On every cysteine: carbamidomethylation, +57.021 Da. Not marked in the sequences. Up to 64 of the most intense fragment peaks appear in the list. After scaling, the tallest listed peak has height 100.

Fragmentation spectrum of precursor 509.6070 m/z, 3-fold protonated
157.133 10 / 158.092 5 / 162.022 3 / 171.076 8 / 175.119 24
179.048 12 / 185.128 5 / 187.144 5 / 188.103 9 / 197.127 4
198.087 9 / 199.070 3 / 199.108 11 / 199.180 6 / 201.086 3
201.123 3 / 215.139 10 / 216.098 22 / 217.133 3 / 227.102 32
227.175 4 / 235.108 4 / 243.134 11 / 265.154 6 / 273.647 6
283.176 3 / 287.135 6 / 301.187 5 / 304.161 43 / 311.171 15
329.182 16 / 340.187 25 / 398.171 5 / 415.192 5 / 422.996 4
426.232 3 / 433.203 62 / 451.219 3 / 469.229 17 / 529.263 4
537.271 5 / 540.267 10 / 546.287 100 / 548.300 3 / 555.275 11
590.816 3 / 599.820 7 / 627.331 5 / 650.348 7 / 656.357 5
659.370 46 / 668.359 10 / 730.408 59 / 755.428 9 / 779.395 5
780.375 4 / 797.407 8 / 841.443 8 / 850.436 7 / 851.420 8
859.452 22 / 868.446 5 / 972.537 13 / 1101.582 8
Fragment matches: int(AL-CO) 157.13, y1-NH3 158.09, y1 175.12, int(AL) 185.13, int(TL-CO) 187.14, a2 188.10, int(TL-H2O) 197.13, b2-H2O 198.09, b2-NH3 199.07, int(PE-CO) 199.11, int(LL-CO) 199.18, int(EA) 201.09, int(TL) 215.14, b2 216.10, int(PE) 227.10, int(LL) 227.18, int(EL) 243.13, y4^2 273.65, y2-NH3 287.14, a3 301.19, y2 304.16, b3-H2O 311.17, b3 329.18, int(LPE) 340.19, y3-H2O 415.19, b4 426.23, y3 433.20, int(PELE) 469.23, y4-NH3 529.26, b5-H2O 537.27, int(PELEA) 540.27, y4 546.29, b5 555.28, y10-H2O^2 590.82, y10^2 599.82, b6-H2O 650.35, y11^2 656.36, y5 659.37, b6 668.36, y6 730.41, b7-H2O 779.40, b7-NH3 780.38, b7 797.41, y7-H2O 841.44, b8-H2O 850.44, b8-NH3 851.42, y7 859.45, b8 868.45, y8 972.54, y9 1101.58
Suggested sequence: NTLPELEALLEER
Certainty: 0.99
Competing matches: none
Modified residues: none
Formula: C66H111N17O24
Calculated mass: 1525.7988 Da
Precursor error: +0.3 ppm
Bonds covered: 11 of 12
Measured neutral mass: 1525.799 Da

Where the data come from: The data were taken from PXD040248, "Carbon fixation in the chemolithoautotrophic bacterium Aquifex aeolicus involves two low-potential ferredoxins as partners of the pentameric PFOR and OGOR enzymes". Species of origin: Aquifex aeolicus. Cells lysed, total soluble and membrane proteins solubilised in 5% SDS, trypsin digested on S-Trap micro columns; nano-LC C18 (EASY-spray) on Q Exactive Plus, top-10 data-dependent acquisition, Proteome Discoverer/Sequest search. Recorded for this sample: strain: VF5; material: cells; medium: SME mineral medium with thiosulfate under H2/CO2; time: late exponential phase; extract: total protein extract (5% SDS), S-Trap digestion. Peptides were generated by digestion with trypsin. Dissociation method: HCD.